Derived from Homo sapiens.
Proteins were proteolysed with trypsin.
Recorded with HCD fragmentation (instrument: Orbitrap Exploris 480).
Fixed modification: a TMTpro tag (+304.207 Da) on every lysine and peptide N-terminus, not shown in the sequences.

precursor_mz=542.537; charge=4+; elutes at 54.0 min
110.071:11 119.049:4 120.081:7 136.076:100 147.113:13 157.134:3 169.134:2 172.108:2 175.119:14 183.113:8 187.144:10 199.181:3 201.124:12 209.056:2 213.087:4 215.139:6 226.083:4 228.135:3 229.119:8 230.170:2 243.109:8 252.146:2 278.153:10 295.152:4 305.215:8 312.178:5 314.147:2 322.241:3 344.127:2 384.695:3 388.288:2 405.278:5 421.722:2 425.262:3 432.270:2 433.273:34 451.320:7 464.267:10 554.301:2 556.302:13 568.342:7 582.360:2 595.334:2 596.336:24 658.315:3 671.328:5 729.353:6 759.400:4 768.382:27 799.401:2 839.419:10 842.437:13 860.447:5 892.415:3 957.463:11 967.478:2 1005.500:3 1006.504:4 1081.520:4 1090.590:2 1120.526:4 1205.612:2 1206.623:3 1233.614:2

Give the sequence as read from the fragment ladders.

Precursor at m/z 542.537 and 4+, hence neutral mass 2166.119 Da.

We read the y series from the C-terminus, starting from water plus a proton (19.018):
y1 175.119: +156.101 = R
y2 312.178: +137.059 = H
y3 425.262: +113.084 = L/I
y4 556.302: +131.040 = M
y5 671.328: +115.026 = D
y6 768.382: +97.054 = P
y7 839.419: +71.037 = A
y8 967.478: +128.059 = Q
y9 1081.520: +114.042 = N
Spacing between the final y ion and MH+: 1085.61 = a gap that this step does not resolve

In the b series, reading runs from the N-terminus and begins at a proton (1.007):
b1 433.273: +432.266 = Q with the terminal +304.21
b2 596.336: +163.063 = Y
b3 759.400: +163.064 = Y
b4 860.447: +101.047 = T

From b 860.447, y 1081.520 and the neutral mass: 226.17 = maybe L/I + L/I

These steps get as far as QYYT[226.17 Da]NQAPDMLHR, leaving the gaps open. Read L as L or I.

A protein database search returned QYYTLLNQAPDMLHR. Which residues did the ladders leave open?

The gap of 226.17 is LL, calculated 226.168.
Calculated mass 2166.122 Da; observed 2166.119 Da.

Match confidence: 99%
Annotated peaks: 110.071 (Imm-H), 136.076 (Imm-Y), 175.119 (y1), 187.144 (internal-TL-CO), 213.087 (internal-PD), 215.139 (internal-TL), 228.135 (internal-LN), 243.109 (internal-NQ), 295.152 (y2-NH3), 305.215 (intact tag), 312.178 (y2), 314.147 (internal-NQA), 344.127 (internal-PDM), 384.695 (y6++), 405.278 (a1), 425.262 (y3), 433.273 (b1), 556.302 (y4), 568.342 (a2), 596.336 (b2), 671.328 (y5), 759.400 (b3), 768.382 (y6), 839.419 (y7), 842.437 (b4-H2O), 860.447 (b4), 967.478 (y8), 1081.520 (y9)